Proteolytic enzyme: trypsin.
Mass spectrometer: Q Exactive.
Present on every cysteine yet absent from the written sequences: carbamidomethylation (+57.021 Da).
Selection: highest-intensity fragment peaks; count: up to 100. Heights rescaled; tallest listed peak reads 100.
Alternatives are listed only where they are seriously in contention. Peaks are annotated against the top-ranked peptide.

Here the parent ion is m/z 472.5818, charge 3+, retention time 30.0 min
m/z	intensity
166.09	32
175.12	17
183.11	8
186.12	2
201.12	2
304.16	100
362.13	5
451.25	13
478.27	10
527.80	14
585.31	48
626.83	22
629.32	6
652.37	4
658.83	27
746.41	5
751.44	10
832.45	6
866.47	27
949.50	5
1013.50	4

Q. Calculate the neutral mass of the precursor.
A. Take the m/z, subtract 1.00728, multiply what remains by 3, and you get 1414.724 Da.

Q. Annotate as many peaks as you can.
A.
y1 175.12
b2-CH4SO 183.11
y2 304.16
b3 362.13
precursor-CH4SO+++ 451.25
y8++ 478.27
y9++ 527.80
y10++ 585.31
y11-CH4SO++ 626.83
y5 629.32
y11++ 658.83

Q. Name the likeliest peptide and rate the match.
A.
  VM[Oxidation]DVLGRPIDER - 99%

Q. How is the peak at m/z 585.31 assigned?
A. The peak at m/z 585.31 is assigned to y10++, which represents the last 10 residues (DVLGRPIDER), charge 2+.